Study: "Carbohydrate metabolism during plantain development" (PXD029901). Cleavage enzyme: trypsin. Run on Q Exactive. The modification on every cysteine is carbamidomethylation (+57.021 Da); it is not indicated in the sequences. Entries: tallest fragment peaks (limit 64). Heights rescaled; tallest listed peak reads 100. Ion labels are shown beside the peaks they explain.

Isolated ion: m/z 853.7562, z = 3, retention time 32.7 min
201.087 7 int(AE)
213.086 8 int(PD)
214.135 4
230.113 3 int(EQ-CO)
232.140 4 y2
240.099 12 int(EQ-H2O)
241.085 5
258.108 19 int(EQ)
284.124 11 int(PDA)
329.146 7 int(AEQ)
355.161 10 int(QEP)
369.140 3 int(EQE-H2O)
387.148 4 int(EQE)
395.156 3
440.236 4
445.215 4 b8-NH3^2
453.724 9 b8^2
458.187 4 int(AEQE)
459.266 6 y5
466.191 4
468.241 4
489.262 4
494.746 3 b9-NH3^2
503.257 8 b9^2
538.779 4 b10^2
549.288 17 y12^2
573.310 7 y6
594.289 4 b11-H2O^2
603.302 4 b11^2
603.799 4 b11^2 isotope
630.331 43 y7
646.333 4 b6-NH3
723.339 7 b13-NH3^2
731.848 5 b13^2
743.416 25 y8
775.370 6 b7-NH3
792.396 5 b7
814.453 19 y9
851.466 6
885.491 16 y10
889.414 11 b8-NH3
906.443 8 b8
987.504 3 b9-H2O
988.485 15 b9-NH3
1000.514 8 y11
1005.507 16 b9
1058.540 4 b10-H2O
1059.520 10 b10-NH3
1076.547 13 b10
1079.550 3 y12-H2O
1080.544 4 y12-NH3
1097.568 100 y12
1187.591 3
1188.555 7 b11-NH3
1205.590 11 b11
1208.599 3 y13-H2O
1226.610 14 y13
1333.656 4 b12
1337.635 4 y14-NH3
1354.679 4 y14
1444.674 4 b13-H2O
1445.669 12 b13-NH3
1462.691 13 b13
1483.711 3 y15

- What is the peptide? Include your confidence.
  QLGHNLENVAEQEPDAALGNGGLGR
Confidence: 0.99

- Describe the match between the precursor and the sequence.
  -0.2 ppm, based on a calculated m/z of 853.7564.

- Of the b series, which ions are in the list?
  b7, b8, b9, b10, b11, b12 and b13.

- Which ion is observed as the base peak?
  The peak at m/z 1097.568 comes from y12, that is, the last 12 residues (PDAALGNGGLGR), charge 1+.